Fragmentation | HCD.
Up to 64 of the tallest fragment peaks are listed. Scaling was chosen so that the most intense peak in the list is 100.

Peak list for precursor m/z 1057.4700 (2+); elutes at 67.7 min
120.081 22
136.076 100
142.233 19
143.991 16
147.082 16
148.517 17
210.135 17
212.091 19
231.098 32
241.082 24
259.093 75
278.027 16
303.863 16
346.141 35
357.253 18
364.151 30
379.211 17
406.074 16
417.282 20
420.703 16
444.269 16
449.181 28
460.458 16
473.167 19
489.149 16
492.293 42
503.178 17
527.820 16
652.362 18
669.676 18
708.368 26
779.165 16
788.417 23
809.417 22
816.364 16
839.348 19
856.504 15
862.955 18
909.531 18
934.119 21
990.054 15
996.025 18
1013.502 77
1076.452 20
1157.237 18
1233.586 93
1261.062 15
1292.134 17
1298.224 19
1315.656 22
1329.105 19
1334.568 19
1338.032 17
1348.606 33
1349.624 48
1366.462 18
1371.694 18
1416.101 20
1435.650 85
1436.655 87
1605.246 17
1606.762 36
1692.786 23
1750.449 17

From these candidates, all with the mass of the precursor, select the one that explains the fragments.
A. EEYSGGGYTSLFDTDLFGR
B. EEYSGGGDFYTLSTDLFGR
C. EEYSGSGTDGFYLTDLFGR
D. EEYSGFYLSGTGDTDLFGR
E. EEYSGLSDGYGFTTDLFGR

(E)
Matches (b and y ions) = 5 for A, 5 for B, 5 for C, 6 for D and 10 for E.

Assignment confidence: 99%
Fragment matches: 136.076 immonium Y; 1233.586 y11; 1436.655 y13 iso1; 1435.650 y13; 1013.502 y9; 259.093 b2; 492.293 y4; 1348.606 y12; 231.098 a2; 708.368 y6; 241.082 b2-H2O; 1692.786 y16; 120.081 immonium F; 809.417 y7; 379.211 y3